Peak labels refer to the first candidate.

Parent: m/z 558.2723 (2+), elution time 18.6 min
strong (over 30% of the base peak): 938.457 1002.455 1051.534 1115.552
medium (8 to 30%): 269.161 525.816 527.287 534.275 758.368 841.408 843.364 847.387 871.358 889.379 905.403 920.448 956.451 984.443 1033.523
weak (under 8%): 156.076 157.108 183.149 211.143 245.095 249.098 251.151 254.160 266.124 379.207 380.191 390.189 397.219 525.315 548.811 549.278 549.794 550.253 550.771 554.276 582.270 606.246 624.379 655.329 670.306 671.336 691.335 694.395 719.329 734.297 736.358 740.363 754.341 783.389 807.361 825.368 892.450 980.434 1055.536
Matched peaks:
m/z 269.161: y(2)
m/z 397.219: y(3)
m/z 534.275: y(4)
m/z 671.336: y(5)
m/z 758.368: y(6)
m/z 905.403: y(7)
m/z 1002.455: y(8)
m/z 211.143: b(2)
m/z 582.270: b(5)
m/z 719.329: b(6)
m/z 847.387: b(7)
m/z 984.443: b(8)
m/z 251.151: y(2)-H2O
m/z 379.207: y(3)-H2O
m/z 380.191: y(3)-NH3
m/z 740.363: y(6)-H2O
m/z 841.408: y(7)-CH4SO
m/z 938.457: y(8)-CH4SO
m/z 655.329: b(6)-CH4SO
m/z 783.389: b(7)-CH4SO
m/z 920.448: b(8)-CH4SO
m/z 183.149: a(2)
m/z 554.276: a(5)
m/z 691.335: a(6)
m/z 956.451: a(8)
m/z 606.246: int(PM(ox)SHH)
Ranked matches:
1) LPM(ox)SHHQHL (99%)
Chemical formula: C48H74N16O13S
Calculated monoisotopic mass: 1114.5342 Da
Precursor mass error: -3.7 ppm
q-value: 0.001
Protein: Histone-lysine N-methyltransferase 2A (KMT2A, Q03164)
Protein positions: 3154-3162
Order not shown by the fragments: none

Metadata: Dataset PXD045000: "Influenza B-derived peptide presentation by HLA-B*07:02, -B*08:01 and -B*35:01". Material from Homo sapiens was analysed. The analysis was done without digesting the sample with a protease. The data come from Q Exactive.